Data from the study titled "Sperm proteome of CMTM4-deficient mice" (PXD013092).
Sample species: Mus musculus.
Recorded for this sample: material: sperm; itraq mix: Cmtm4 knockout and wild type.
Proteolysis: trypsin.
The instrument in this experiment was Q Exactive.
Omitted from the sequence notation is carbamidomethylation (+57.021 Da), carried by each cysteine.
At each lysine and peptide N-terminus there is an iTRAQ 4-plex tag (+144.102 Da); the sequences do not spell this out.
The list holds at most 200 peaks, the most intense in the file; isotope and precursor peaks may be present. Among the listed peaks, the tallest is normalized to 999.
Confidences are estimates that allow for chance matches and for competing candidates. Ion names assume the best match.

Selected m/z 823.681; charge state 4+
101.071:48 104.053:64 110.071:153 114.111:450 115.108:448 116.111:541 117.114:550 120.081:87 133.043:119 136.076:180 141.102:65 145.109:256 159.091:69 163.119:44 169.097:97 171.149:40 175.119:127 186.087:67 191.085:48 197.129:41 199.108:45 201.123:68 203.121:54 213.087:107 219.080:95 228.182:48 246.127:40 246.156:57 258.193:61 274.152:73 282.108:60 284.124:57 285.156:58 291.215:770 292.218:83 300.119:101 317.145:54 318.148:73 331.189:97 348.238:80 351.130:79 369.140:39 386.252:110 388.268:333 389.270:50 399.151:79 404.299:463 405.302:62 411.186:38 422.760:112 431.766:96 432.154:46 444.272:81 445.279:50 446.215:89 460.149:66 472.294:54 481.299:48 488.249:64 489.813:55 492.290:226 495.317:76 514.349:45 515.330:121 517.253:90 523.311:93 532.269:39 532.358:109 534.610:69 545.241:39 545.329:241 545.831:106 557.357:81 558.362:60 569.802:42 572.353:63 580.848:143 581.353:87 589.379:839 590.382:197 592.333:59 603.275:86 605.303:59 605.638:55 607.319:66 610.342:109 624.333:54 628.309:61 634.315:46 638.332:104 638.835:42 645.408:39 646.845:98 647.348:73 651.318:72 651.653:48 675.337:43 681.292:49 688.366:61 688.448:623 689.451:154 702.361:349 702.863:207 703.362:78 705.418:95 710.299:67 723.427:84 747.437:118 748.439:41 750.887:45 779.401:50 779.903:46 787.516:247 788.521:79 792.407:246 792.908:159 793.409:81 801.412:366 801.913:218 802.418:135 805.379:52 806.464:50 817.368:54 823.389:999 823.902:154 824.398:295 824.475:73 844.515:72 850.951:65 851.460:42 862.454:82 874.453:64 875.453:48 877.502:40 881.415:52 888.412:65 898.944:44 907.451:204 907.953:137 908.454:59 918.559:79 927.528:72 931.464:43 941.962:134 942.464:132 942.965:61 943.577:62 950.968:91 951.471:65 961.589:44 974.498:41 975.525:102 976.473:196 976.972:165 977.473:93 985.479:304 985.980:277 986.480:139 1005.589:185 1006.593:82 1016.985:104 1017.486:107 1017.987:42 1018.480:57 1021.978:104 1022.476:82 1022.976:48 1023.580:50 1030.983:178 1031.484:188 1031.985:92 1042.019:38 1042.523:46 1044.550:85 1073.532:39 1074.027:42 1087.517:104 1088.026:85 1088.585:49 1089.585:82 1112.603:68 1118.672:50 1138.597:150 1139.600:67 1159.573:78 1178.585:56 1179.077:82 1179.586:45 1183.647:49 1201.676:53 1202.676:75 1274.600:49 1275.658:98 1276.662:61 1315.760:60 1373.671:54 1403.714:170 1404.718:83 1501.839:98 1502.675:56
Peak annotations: 291.215 = y1, 404.299 = y2, 532.358 = y3, 589.379 = y4, 688.448 = y5, 787.516 = y6, 918.559 = y7, 1005.589 = y8, 1118.672 = y9, 258.193 = b1, 386.252 = b2, 523.311 = b3, 610.342 = b4, 723.427 = b5, 1023.580 = b8, 1138.597 = b9, 569.802 = b9 2+, 1275.658 = b10, 638.332 = b10 2+, 1403.714 = b11, 702.361 = b11 2+, 750.887 = b12 2+, 801.412 = b13 2+, 534.610 = b13 3+, 907.451 = b15 2+, 605.303 = b15 3+, 950.968 = b16 2+, 634.315 = b16 3+, 1030.983 = b17 2+, 1087.517 = b18 2+, 514.349 = y3-H2O, 515.330 = y3-NH3, 572.353 = y4-NH3, 592.333 = b4-H2O, 705.418 = b5-H2O, 806.464 = b6-H2O, 877.502 = b7-H2O, 792.407 = b13-H2O 2+, 898.944 = b15-NH3 2+, 941.962 = b16-H2O 2+, 1021.978 = b17-H2O 2+, 1178.585 = b20-H2O 2+, 495.317 = a3, 186.087 = internal GQ, 191.085 = internal SM-CO, 199.108 = internal PT, 201.123 = internal SI, 213.087 = internal PD, 219.080 = internal SM, 282.108 = internal PDS-H2O, 285.156 = internal VGQ, 300.119 = internal PDS, 318.148 = internal SMV, 411.186 = internal PTPD, 460.149 = internal PDSC, 101.071 = Q immonium, 104.053 = M immonium, 110.071 = H immonium, 133.043 = C(cam) immonium, 145.109 = tag ion, 114.111 = tag reporter, 115.108 = tag reporter, 116.111 = tag reporter, 117.114 = tag reporter, 292.218 = y1 iso1, 405.302 = y2 iso1, 590.382 = y4 iso1, 605.638 = b15 3+ iso1, 638.835 = b10 2+ iso1, 689.451 = y5 iso1, 702.863 = b11 2+ iso1, 703.362 = b11 2+ iso2, 788.521 = y6 iso1, 792.908 = b13-H2O 2+ iso1, 793.409 = b13-H2O 2+ iso2, 801.913 = b13 2+ iso1, 802.418 = b13 2+ iso2, 907.953 = b15 2+ iso1, 908.454 = b15 2+ iso2, 942.464 = b16-H2O 2+ iso1, 942.965 = b16-H2O 2+ iso2, 951.471 = b16 2+ iso1, 1006.593 = y8 iso1, 1022.476 = b17-H2O 2+ iso1, 1022.976 = b17-H2O 2+ iso2, 1031.484 = b17 2+ iso1, 1031.985 = b17 2+ iso2, 1088.026 = b18 2+ iso1, 1139.600 = b9 iso1, 1179.077 = b20-H2O 2+ iso1, 1179.586 = b20-H2O 2+ iso2, 1276.662 = b10 iso1, 1404.718 = b11 iso1
Possible sequences:
* IQHSITAQDHQPTPDSCIISMVVGQLK (firm)
Modifications: only the fixed ones
Molecular formula: C136[13C]6H235N39[15N]2O44S2
Monoisotopic mass: 3290.6995 Da
Measured neutral mass: 3290.695 Da
Order taken from the database: T6-Q8, P14-D15